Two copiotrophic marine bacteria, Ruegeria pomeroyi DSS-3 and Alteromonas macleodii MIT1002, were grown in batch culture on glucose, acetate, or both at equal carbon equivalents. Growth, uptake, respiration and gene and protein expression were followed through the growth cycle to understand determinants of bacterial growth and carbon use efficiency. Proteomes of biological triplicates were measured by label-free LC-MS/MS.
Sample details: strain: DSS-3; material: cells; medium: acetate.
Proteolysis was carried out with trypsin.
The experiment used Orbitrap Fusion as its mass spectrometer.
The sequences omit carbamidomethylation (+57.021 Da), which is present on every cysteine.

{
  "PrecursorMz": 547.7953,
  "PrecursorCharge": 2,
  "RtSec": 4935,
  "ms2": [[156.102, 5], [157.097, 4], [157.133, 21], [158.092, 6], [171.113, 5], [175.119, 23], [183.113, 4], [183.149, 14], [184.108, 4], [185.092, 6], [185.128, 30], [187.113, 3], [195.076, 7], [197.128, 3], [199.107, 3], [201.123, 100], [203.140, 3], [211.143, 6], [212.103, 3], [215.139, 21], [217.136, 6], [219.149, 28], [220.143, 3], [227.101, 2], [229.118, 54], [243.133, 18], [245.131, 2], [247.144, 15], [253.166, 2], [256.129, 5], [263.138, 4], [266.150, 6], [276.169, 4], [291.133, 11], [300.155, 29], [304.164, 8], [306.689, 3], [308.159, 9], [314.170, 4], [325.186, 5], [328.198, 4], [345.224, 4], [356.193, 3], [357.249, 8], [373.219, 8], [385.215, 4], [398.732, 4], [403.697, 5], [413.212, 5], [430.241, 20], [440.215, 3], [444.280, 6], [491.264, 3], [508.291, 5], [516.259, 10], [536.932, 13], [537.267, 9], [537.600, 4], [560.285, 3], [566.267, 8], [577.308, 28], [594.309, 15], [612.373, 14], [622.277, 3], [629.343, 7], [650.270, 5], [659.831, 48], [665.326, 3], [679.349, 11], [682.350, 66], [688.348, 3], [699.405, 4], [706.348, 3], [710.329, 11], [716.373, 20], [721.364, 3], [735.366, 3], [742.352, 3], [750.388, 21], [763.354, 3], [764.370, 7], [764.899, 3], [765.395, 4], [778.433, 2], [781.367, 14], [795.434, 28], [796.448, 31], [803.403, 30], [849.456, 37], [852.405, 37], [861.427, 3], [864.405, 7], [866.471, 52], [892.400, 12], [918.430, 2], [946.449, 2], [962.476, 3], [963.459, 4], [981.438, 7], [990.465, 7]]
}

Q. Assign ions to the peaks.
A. y_1 +R at 175.119, y_3 +GI at 345.224, y_4 +Y at 508.291, y_6 +SS at 682.350, y_7 +I at 795.434, y_8 +A at 866.471, b_2 +DI at 229.118, b_3 +A at 300.155, y_1-NH3 at 158.092, y_3-NH3 at 328.198, y_4-NH3 at 491.264, y_5-H2O at 577.308, y_6-NH3 at 665.326, a_2 at 201.123

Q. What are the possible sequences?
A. DIAISSYGIR
Conf.: 99%
Looks chimeric with: NPIMLRDPEFGPTR, 3+, precursor 548.28. Ions: b_2 at 212.103, y_2 at 276.169, b_3 at 325.186, y_3 at 373.219, y_4 at 430.241, y_6 at 706.348, y_7 at 803.403, y_8 at 918.430